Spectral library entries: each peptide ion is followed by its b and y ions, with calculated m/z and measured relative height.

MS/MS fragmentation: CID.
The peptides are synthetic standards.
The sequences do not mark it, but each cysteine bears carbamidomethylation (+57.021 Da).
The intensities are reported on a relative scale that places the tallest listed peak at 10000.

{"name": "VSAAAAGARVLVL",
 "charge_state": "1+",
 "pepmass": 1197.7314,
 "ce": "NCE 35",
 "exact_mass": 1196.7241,
 "peakList": [[400.219,100,"b5"],[471.256,300,"b6"],[528.278,200,"b7"],[599.315,600,"b8"],[670.461,300,"y6"],[727.482,1300,"y7"],[755.416,4299,"b9"],[798.520,800,"y8"],[854.484,1000,"b10"],[869.557,800,"y9"],[940.594,800,"y10"],[967.568,2500,"b11"],[1011.631,1000,"y11"],[1066.637,10000,"b12"],[1098.663,300,"y12"]]}

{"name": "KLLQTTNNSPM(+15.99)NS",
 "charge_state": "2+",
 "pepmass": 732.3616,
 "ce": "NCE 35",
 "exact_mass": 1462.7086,
 "peakList": [[242.186,253,"b2"],[355.270,1519,"b3"],[367.128,253,"y3"],[400.237,633,"b7++"],[457.259,253,"b8++"],[464.181,7090,"y4"],[483.329,1266,"b4"],[549.301,253,"b10++"],[551.213,2405,"y5"],[584.377,1519,"b5"],[622.819,1646,"b11++"],[665.256,1519,"y6"],[679.840,4937,"b12++"],[685.424,1772,"b6"],[779.299,1266,"y7"],[799.467,1140,"b7"],[880.346,1898,"y8"],[913.510,3164,"b8"],[981.394,2279,"y9"],[1000.542,10000,"b9"],[1097.595,253,"b10"],[1109.453,1898,"y10"],[1222.537,759,"y11"],[1244.630,1266,"b11"]]}

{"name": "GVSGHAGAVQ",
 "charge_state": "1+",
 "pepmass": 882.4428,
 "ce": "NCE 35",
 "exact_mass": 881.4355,
 "peakList": [[438.210,500,"b5"],[509.247,1600,"b6"],[566.268,700,"b7"],[582.299,400,"y6"],[637.305,3201,"b8"],[639.321,400,"y7"],[726.353,1000,"y8"],[736.374,10000,"b9"],[825.421,100,"y9"]]}

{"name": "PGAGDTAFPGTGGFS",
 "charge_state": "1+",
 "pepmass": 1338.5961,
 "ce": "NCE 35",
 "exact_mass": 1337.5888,
 "peakList": [[398.167,700,"b5"],[499.215,1000,"b6"],[570.252,500,"b7"],[622.283,10000,"y7"],[717.320,3701,"b8"],[769.352,3999,"y8"],[814.373,300,"b9"],[840.389,300,"y9"],[871.394,300,"b10"],[941.436,800,"y10"],[972.442,600,"b11"],[1029.464,300,"b12"],[1086.485,500,"b13"],[1113.485,200,"y12"],[1184.522,300,"y13"],[1233.553,3000,"b14"],[1241.543,200,"y14"]]}

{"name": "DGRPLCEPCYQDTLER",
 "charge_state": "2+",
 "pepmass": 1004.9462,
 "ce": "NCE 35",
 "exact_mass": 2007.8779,
 "peakList": [[329.157,100,"b3"],[518.293,1500,"y4"],[633.320,100,"y5"],[828.367,900,"b7"],[840.871,200,"y13++"],[924.442,200,"y7"],[925.420,200,"b8"],[947.433,10000,"y15++"],[1085.450,100,"b9"],[1181.526,2000,"y9"],[1248.514,100,"b10"],[1310.568,200,"y10"],[1376.572,700,"b11"],[1470.599,100,"y11"],[1491.599,1600,"b12"],[1680.736,700,"y13"],[1834.773,300,"b15"]]}

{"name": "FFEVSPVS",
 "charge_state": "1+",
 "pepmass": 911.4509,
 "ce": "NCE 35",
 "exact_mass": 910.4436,
 "peakList": [[295.144,500,"b2"],[302.171,1500,"y3"],[389.203,3501,"y4"],[424.187,1000,"b3"],[488.271,800,"y5"],[523.255,800,"b4"],[610.287,7300,"b5"],[617.314,700,"y6"],[707.340,1600,"b6"],[764.383,600,"y7"],[806.408,10000,"b7"]]}

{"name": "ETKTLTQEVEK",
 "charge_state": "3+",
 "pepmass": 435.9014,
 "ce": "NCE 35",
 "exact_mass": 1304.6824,
 "peakList": [[147.113,200,"y1"],[316.666,500,"y5++"],[367.190,600,"y6++"],[375.224,300,"y3"],[423.732,10000,"y7++"],[504.266,900,"y4"],[588.827,100,"y10++"],[632.325,900,"y5"],[733.373,200,"y6"]]}

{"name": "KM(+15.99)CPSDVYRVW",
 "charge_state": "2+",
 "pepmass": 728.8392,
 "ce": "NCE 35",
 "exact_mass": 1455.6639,
 "peakList": [[276.138,417,"b2"],[419.216,833,"y6++"],[436.168,833,"b3"],[460.267,1666,"y3"],[511.259,833,"y8++"],[577.260,2500,"b9++"],[591.274,1666,"y9++"],[623.330,2500,"y4"],[626.794,4583,"b10++"],[664.792,4583,"y10++"],[722.398,5835,"y5"],[735.280,833,"b6"],[834.348,833,"b7"],[837.425,833,"y6"],[924.457,833,"y7"],[997.412,417,"b8"],[1021.510,10000,"y8"],[1181.541,5415,"y9"],[1328.576,2500,"y10"]]}

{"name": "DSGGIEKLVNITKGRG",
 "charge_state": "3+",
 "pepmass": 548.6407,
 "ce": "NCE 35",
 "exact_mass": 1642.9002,
 "peakList": [[203.066,714,"b2"],[260.088,1190,"b3"],[289.162,2381,"y3"],[316.198,1190,"y6++"],[317.109,1667,"b4"],[373.219,1906,"y7++"],[400.711,476,"b8++"],[417.257,3811,"y4"],[422.754,1190,"y8++"],[430.193,953,"b5"],[450.245,476,"b9++"],[479.296,2144,"y9++"],[507.267,714,"b10++"],[518.305,10000,"y5"],[543.343,3573,"y10++"],[559.236,476,"b6"],[607.864,5477,"y11++"],[614.333,714,"b12++"],[631.389,2381,"y6"],[664.406,2619,"y12++"],[687.331,714,"b7"],[692.917,5477,"y13++"],[706.891,238,"b14++"],[721.428,8576,"y14++"],[745.432,4288,"y7"],[764.944,476,"y15++"],[784.941,476,"b15++"],[800.415,1906,"b8"],[844.500,1190,"y8"],[899.483,1429,"b9"],[957.584,714,"y9"],[1013.526,1667,"b10"],[1126.610,476,"b11"]]}

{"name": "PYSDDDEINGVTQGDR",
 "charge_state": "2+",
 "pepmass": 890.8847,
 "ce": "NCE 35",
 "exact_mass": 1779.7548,
 "peakList": [[261.123,300,"b2"],[290.146,200,"y2"],[347.167,1000,"y3"],[348.155,700,"b3"],[463.182,1600,"b4"],[475.226,1300,"y4"],[544.770,200,"y10++"],[576.274,8301,"y5"],[578.209,2800,"b5"],[675.342,2200,"y6"],[693.236,3301,"b6"],[732.363,6099,"y7"],[760.827,500,"y14++"],[822.279,1600,"b7"],[842.358,800,"y15++"],[846.406,10000,"y8"],[935.363,2400,"b8"],[959.490,3999,"y9"],[1049.406,1801,"b9"],[1088.533,4099,"y10"],[1106.427,200,"b10"],[1203.560,4199,"y11"],[1205.496,2000,"b11"],[1306.543,600,"b12"],[1318.587,2900,"y12"],[1433.614,1000,"y13"],[1434.602,700,"b13"],[1491.623,500,"b14"],[1520.646,3999,"y14"],[1606.650,1100,"b15"],[1683.709,200,"y15"]]}